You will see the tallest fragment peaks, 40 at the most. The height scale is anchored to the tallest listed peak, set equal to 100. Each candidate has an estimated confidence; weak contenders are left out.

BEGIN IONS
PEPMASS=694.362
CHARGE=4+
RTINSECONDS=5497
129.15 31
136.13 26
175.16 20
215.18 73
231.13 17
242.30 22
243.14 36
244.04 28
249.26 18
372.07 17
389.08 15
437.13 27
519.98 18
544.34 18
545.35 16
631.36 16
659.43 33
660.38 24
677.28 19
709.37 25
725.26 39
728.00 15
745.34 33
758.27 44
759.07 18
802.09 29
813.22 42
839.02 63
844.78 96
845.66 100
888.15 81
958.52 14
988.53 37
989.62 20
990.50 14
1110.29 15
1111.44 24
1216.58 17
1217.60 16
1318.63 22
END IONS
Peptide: LEEMVTRLEQEVTEVDKNIETLR
Assignment confidence: confident
Modified residues: none
Monoisotopic mass: 2773.4168 Da
Intensity explained: 55%
Precursor neutral mass: 2773.419 Da
Annotation:
m/z 844.78: b14 2+ or y21 3+
m/z 888.15: y22 3+
m/z 215.18: a2
m/z 758.27: y19 3+
m/z 725.26: y18 3+
m/z 988.53: y8
m/z 243.14: b2
m/z 745.34: y6
m/z 659.43: y11 2+
m/z 802.09: y20 3+
m/z 437.13: y7 2+
m/z 989.62: y8 isotope
m/z 175.16: y1
m/z 544.34: y9 2+
m/z 372.07: b3
m/z 1216.58: y10
m/z 631.36: y5
m/z 1217.60: y10 isotope
m/z 389.08: y3
m/z 958.52: y16 2+

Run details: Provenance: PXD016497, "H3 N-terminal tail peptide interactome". The analysed material came from Xenopus laevis. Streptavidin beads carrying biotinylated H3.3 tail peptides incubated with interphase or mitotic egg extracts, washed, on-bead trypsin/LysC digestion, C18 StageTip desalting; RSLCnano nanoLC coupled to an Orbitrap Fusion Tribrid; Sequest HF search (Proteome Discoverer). Conditions of this sample: material: egg extract; extract: biotinylated H3.3 N-terminal tail peptide pull-down, streptavidin beads. Proteins were digested with trypsin. The spectra were recorded with HCD fragmentation. MS2 resolution: low (0.5 m/z tolerance).